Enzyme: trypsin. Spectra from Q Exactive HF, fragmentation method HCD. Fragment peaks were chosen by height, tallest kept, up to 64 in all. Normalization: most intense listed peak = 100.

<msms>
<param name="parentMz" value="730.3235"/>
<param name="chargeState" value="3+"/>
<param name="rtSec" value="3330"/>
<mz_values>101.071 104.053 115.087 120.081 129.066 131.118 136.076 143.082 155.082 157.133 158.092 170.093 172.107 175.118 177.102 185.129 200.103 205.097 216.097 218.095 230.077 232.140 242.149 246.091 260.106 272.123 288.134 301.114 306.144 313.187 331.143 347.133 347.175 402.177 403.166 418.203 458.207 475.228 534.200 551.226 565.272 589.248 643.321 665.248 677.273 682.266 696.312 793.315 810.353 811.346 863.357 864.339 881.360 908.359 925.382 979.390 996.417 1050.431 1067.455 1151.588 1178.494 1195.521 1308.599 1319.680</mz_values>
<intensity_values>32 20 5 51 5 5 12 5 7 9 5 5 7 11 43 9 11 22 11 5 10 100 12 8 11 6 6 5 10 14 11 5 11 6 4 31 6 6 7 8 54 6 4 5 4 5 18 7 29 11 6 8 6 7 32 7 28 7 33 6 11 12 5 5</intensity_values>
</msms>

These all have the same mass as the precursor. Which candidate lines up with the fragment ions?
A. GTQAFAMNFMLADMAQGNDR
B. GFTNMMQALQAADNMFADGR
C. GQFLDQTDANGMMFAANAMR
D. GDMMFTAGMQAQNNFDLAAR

Option B, GFTNMMQALQAADNMFADGR.

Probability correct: 99%
Annotated peaks:
ion	m/z
y2+	232.140
y5+	565.272
imm F	120.081
a2+	177.102
y10+	1067.455
y8+	925.382
imm Q	101.071
y4+	418.203
y7+	810.353
y9+	996.417
b2+	205.097
imm M	104.053
y6+	696.312
int(QAL)	313.187
y11+	1195.521
int(LQ)	242.149
int(TN)	216.097
int(MQ)	260.106
int(QA)	200.103
y11-NH3+	1178.494
y1+	175.118
int(MQA)	331.143
b3+	306.144
int(DN)	230.077
int(AL-CO)	157.133
int(AL)	185.129
b5+	551.226
b8-NH3+	864.339
int(NM)	246.091
y10-NH3+	1050.431
b5-NH3+	534.200
int(QA-CO)	172.107
y8-NH3+	908.359
y9-NH3+	979.390
b8-H2O+	863.357
b8+	881.360
b4-H2O+	402.177
b3-H2O+	288.134
y1-NH3+	158.092
int(AA)	143.082
int(AA-CO)	115.087
int(NM-CO)	218.095
b6+	682.266
int(ADN)	301.114
y12+	1308.599